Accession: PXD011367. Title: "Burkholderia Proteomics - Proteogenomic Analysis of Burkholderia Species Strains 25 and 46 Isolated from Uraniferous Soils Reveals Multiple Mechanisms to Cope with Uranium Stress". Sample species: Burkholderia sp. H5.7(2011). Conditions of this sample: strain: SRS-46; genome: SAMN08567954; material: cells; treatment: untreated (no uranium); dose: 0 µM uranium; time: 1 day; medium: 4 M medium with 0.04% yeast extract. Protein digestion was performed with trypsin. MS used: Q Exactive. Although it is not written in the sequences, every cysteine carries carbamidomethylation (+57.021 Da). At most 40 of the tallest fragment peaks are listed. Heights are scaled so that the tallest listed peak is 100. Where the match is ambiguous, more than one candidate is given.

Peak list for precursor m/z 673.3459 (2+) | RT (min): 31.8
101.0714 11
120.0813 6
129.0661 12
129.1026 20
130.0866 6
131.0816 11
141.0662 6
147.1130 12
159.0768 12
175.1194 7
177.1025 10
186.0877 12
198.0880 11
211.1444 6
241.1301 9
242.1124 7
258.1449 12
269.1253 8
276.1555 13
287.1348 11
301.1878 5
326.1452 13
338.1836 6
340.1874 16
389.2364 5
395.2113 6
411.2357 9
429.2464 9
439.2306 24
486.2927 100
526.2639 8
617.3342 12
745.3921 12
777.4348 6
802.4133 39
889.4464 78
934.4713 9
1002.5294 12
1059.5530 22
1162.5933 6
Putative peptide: GAGTGLSGGAMPLEK (confident)
Modified residues: none | Monoisotopic mass: 1344.6708 Da | Explained intensity: 82% | Bonds covered: 12 of 14 | Residues whose order the peaks leave open: G1-A2, G9-A10
Peak annotations:
101.0714 11 a2
120.0813 6 ?
129.0661 12 b2
129.1026 20 y1-H2O
130.0866 6 y1-NH3
131.0816 11 int GT-CO
141.0662 6 int GT-H2O
147.1130 12 y1
159.0768 12 int GT
175.1194 7 ?
177.1025 10 ?
186.0877 12 b3
198.0880 11 ?
211.1444 6 int PL
241.1301 9 ?
242.1124 7 ?
258.1449 12 y2-H2O
269.1253 8 b4-H2O
276.1555 13 y2
287.1348 11 b4
301.1878 5 ?
326.1452 13 b5-H2O
338.1836 6 ?
340.1874 16 int PLE
389.2364 5 y3
395.2113 6 ?
411.2357 9 ?
429.2464 9 ?
439.2306 24 b6-H2O
486.2927 100 y4
526.2639 8 b7-H2O
617.3342 12 y5
745.3921 12 y7
777.4348 6 ?
802.4133 39 y8
889.4464 78 y9
934.4713 9 ?
1002.5294 12 y10
1059.5530 22 y11
1162.5933 6 ?